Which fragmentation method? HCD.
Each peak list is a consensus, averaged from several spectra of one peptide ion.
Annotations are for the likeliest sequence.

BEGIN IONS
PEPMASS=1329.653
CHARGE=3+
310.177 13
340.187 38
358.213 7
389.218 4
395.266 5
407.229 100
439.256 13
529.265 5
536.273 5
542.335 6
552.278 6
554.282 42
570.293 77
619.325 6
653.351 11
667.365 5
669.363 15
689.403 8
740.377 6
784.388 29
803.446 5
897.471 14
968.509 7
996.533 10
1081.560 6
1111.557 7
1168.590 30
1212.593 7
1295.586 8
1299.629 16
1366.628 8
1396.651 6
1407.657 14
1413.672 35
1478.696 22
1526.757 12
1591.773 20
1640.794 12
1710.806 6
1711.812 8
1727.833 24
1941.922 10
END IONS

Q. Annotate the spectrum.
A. 310.177 y(2), 407.229 y(3), 570.293 y(4), 669.363 y(5), 784.388 y(6), 897.471 y(7), 996.533 y(8), 1111.557 y(9), 1168.590 y(10), 1299.629 y(11), 1413.672 y(12), 1526.757 y(13), 1640.794 y(14), 1727.833 y(15), 1941.922 y(17), 395.266 b(4), 542.335 b(5), 689.403 b(6), 803.446 b(7), 1366.628 b(12), 389.218 y(3)-H2O, 552.278 y(4)-H2O, 1396.651 y(12)-NH3, 1710.806 y(15)-NH3, 340.187 internal PIE, 358.213 internal PIF, 439.256 internal PIEV, 554.282 internal PIEVD, 619.325 internal PIFFN, 653.351 internal PIEVDV, 1711.812 y(15)-NH3 isotope

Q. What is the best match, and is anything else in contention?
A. IAPIFFNTM(ox)EDAGALPIEVDVSNLNMGDVIDVYPYK
How sure: 98%